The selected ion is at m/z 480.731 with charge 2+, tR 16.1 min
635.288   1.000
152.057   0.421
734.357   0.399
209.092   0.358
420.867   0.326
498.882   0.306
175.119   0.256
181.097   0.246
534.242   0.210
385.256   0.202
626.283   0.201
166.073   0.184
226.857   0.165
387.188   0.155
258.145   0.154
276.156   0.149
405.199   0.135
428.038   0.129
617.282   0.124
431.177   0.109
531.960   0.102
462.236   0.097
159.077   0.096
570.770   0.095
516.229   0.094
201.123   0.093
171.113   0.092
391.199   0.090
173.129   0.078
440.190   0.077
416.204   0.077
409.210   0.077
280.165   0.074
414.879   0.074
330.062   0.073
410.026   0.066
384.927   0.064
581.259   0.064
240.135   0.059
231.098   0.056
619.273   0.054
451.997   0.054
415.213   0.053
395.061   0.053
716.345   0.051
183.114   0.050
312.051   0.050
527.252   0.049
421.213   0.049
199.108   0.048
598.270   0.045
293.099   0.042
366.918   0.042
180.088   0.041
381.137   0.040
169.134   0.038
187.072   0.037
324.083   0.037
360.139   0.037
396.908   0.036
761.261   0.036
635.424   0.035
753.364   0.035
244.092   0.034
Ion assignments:
y5: 635.288
y6: 734.357
b2-H2O: 209.092
y4: 534.242
y3-H2O: 387.188
y2-H2O: 258.145
y2: 276.156
y3: 405.199
y5-H2O: 617.282
y4-H2O: 516.229
b4-H2O: 409.210
y6-H2O: 716.345
a2: 199.108
int(TEE): 360.139
Matches:
#1 EPVTEEEK - confident, 99%
Calculated mass: 959.4448 Da | Matched intensity: 38% | Bond coverage: 5 of 7 | Source protein: Macrodomain Ori protein (maoP, P0ADN4) | Residues: 51-58 | Species: Escherichia coli | Precursor neutral mass: 959.447 Da | Residues whose order the peaks leave open: E1-P2, E7-K8

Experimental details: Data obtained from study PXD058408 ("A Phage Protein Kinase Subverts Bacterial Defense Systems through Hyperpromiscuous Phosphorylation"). Biological source: Escherichia coli. The digestion used trypsin. Fragmented by HCD.